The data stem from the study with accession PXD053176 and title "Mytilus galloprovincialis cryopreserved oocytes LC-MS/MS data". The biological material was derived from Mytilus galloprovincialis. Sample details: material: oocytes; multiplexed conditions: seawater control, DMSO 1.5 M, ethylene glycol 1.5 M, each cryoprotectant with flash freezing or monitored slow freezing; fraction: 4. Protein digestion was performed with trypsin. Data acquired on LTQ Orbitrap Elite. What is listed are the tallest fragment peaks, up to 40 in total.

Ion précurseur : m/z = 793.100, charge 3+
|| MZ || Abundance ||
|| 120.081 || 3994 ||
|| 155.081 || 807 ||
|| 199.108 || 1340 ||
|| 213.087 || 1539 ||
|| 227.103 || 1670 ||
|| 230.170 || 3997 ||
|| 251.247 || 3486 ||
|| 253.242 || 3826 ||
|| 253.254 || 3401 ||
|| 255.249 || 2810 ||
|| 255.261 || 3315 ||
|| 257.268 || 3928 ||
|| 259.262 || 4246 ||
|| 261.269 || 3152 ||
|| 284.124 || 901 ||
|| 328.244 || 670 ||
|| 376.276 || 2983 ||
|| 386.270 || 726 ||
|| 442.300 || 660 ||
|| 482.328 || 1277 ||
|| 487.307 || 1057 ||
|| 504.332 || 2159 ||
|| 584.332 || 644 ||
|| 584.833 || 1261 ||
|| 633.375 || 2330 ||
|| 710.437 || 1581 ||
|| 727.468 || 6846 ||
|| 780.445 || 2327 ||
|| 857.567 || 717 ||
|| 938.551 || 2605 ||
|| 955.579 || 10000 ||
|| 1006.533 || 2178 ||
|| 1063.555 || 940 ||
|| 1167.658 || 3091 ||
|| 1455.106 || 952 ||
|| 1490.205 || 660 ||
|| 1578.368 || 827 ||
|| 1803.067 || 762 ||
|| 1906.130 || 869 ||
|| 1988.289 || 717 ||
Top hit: [+229.1629]-RIIDLDPDFGPEFEQK[+229.1629]
Reliability: 99%
Could also be: n/a
PTMs: a TMT 6/10/11-plex tag on the N-terminus and a TMT 6/10/11-plex tag on K16; Elemental formula: C103[13C]8H171N23[15N]2O32; Calculated monoisotopic mass: 2376.2731 Da; Bonds covered: 10 of 15; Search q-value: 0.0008; Observed mass: 2376.278 Da; Order not shown by the fragments: I2-D4, L5-D6, P7-D8, P11-E12
Assignments: {"120.081": "Imm-F", "155.081": "int. GP", "199.108": "int. PE-28", "213.087": "int. DP", "227.103": "int. PE", "230.170": "cleaved tag", "284.124": "int. GPE", "376.276": "y1", "386.270": "b1", "482.328": "b2-17", "487.307": "y2-17", "504.332": "y2", "584.332": "b8(2+)", "633.375": "y3", "710.437": "b4-17", "727.468": "b4", "780.445": "y4", "938.551": "b6-17", "955.579": "b6", "1006.533": "y6", "1063.555": "y7", "1167.658": "b8"}